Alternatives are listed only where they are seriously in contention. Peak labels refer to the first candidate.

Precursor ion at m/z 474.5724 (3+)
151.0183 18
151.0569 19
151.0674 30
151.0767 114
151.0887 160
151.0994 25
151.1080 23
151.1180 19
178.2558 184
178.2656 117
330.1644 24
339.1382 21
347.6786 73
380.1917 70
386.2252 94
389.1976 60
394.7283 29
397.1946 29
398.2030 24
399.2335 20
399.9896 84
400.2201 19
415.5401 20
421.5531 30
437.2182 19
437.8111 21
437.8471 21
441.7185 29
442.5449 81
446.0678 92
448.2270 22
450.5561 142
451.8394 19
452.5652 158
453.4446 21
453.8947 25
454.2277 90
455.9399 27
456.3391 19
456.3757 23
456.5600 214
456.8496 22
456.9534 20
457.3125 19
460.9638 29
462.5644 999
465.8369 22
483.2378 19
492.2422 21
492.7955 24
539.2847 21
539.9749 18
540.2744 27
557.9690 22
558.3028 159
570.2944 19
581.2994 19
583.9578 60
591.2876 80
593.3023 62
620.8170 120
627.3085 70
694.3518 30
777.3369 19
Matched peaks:
347.6786  b6²⁺
389.1976  b7-H2O²⁺
398.2030  b7²⁺
441.7185  b8²⁺
483.2378  b9-H2O²⁺
492.2422  b9²⁺
540.2744  y4
570.2944  b10²⁺
593.3023  b5
620.8170  b11²⁺
627.3085  y5
694.3518  b6
Suggested sequence: SRSYVTTSTRTY, probability 0.90
Modified residues: none | Chemical formula: C60H96N18O22 | Mass error: +0.5 ppm | Bonds covered: 7 of 11 | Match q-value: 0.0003 | Protein: Vimentin (VIM, P08670) | Organism: Homo sapiens | Residues the ladder does not order: S1-V5

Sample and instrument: This sample is of Homo sapiens origin. Take into account that no protease digestion was applied to these peptides. Tandem mass spectra were obtained on Orbitrap Fusion Lumos by means of CID fragmentation.